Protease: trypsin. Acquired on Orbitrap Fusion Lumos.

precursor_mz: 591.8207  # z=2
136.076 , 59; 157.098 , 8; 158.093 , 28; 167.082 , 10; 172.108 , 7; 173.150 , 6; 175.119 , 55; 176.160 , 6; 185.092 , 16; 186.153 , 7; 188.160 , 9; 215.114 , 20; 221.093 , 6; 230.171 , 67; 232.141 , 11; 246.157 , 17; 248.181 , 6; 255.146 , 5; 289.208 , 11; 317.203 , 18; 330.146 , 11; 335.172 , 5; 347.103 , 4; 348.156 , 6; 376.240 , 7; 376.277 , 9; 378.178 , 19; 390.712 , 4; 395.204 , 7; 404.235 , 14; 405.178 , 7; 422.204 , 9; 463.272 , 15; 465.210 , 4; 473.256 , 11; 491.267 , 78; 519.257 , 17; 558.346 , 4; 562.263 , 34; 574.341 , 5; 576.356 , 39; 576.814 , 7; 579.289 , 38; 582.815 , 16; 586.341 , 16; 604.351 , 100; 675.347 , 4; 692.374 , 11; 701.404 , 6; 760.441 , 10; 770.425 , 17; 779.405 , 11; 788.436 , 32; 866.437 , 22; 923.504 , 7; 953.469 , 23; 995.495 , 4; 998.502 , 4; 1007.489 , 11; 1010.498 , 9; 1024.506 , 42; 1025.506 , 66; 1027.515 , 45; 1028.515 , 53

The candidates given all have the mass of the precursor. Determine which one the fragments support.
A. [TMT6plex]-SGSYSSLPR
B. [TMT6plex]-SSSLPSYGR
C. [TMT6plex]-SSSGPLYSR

Final answer: B, [TMT6plex]-SSSLPSYGR.

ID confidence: very strong, 99%
Matched peaks: [(136.08, "Imm-Y"), (157.10, "int. PS-CO"), (158.09, "y(1)-NH3"), (167.08, "int. PS-H2O"), (175.12, "y(1)"), (185.09, "int. PS"), (215.11, "y(2)-NH3"), (221.09, "int. YG"), (230.17, "tag ion"), (232.14, "y(2)"), (289.21, "a(1)"), (317.20, "b(1)"), (330.15, "int. PSY-H2O"), (348.16, "int. PSY"), (376.24, "a(2)"), (378.18, "y(3)-NH3"), (395.20, "y(3)"), (404.24, "b(2)"), (405.18, "int. PSYG"), (463.27, "a(3)"), (465.21, "y(4)-NH3"), (473.26, "b(3)-H2O"), (491.27, "b(3)"), (562.26, "y(5)-NH3"), (576.36, "a(4)"), (579.29, "y(5)"), (582.82, "precursor-H2O(2+)"), (586.34, "b(4)-H2O"), (604.35, "b(4)"), (675.35, "y(6)-NH3"), (692.37, "y(6)"), (701.40, "b(5)"), (760.44, "a(6)"), (770.43, "b(6)-H2O"), (779.41, "y(7)"), (788.44, "b(6)"), (866.44, "y(8)")]